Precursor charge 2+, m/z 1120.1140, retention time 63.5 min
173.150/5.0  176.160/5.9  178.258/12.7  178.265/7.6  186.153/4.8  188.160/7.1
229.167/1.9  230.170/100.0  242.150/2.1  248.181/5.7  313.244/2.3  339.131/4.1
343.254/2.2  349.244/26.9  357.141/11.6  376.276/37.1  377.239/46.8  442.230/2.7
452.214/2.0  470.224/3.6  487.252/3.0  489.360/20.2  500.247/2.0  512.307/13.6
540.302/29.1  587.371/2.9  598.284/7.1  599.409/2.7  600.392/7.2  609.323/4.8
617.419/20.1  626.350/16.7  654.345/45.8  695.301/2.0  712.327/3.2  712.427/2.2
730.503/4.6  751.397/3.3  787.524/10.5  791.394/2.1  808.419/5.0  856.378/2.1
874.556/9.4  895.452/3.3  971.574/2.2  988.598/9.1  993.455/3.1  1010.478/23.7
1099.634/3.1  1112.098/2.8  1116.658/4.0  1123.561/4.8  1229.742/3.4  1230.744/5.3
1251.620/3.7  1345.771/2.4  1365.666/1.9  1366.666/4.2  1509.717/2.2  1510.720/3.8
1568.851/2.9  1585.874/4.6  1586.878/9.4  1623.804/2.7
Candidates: {"(tmt)-FYNPGSDLQNSGIQLK(tmt)": "99%"}
Error: +3.8 ppm | Share of listed intensity explained: 82% | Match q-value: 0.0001 | Taxon: Cricetulus griseus | Observed mass: 2238.213 Da
Peak labels:
230.170: tag ion
242.150: internal-LQ
349.244: a1
357.141: internal-PGSD
376.276: y1
377.239: b1
470.224: internal-PGSDL
489.360: y2
512.307: a2
540.302: b2
598.284: internal-PGSDLQ
599.409: y3-H2O
600.392: y3-NH3
617.419: y3
626.350: a3
654.345: b3
730.503: y4
751.397: b4
787.524: y5
791.394: b5-NH3
808.419: b5
874.556: y6
895.452: b6
971.574: y7-NH3
988.598: y7
993.455: b7-NH3
1010.478: b7
1099.634: y8-NH3
1116.658: y8
1123.561: b8
1229.742: y9
1251.620: b9
1365.666: b10
1509.717: b12
1510.720: b12 isotope
1568.851: y13-NH3
1585.874: y13

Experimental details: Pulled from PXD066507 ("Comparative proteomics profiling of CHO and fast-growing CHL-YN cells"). The origin of the sample is Cricetulus griseus. Experimental condition: tmt channels: CHO-K1-IgG cells, CHL-YN-IgG cells, lung tissue (triplicates); fraction: 24. The proteins had been digested by trypsin. Which instrument and fragmentation? Orbitrap Fusion Lumos and HCD.